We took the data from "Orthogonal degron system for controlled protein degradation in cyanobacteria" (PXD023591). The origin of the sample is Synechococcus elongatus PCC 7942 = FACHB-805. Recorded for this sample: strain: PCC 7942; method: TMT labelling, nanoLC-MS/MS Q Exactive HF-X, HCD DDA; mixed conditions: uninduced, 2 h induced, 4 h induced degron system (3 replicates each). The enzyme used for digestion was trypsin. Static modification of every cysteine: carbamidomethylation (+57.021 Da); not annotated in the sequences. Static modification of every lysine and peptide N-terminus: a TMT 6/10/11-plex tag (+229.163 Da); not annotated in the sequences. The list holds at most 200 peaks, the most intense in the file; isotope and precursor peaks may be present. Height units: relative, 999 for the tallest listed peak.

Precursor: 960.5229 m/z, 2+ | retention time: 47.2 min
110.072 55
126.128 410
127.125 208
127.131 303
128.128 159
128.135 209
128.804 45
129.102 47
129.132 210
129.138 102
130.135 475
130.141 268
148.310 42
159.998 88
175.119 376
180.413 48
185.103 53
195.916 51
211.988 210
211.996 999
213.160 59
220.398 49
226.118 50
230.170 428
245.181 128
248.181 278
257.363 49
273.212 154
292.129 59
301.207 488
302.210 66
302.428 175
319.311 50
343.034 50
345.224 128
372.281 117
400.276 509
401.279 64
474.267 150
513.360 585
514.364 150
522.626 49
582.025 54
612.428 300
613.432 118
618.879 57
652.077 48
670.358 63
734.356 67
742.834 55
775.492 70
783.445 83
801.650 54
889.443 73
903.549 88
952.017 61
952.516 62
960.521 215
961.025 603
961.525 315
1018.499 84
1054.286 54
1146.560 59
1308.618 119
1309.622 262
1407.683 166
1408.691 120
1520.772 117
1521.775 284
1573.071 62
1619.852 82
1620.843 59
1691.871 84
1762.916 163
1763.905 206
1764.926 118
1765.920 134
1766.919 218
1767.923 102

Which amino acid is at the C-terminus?
R = arginine.

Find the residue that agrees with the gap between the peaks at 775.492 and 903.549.
Peak-to-peak difference 128.057; matches glutamine (Q), residue mass 128.059.

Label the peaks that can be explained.
y1: 175.119
y3: 345.224
y4: 474.267
y8: 889.443
y11: 1308.618
y12: 1407.683
y13: 1520.772
y14: 1619.852
b1: 301.207
b2: 400.276
b3: 513.360
b4: 612.428
b5: 775.492
b6: 903.549
a1: 273.212
a2: 372.281
precursor-17^2: 952.017
precursor^2: 960.521
internal VL: 213.160
internal YQ: 292.129
tag ion: 230.170
reporter ion: 126.128
reporter ion: 127.125
reporter ion: 127.131
reporter ion: 128.128
reporter ion: 128.135
reporter ion: 129.132
reporter ion: 129.138
reporter ion: 130.135
reporter ion: 130.141
b1 13C: 302.210
b2 13C: 401.279
b3 13C: 514.364
b4 13C: 613.432
precursor-17^2 13C: 952.516
y12 13C: 1408.691
y14 13C: 1620.843

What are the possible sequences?
AVLVYQQGQTEEAVR (prob. 99%)

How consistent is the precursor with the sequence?
Using the theoretical m/z of 960.5230, one obtains an error of -0.1 ppm.

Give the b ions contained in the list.
b1, b2, b3, b4, b5 and b6.

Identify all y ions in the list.
y1, y3, y4, y8, y11, y12, y13 and y14.

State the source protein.
TPR repeat (Synpcc7942_0531, Q31QV6), residues 219 to 233 (not unique: other genes encoding it, 1).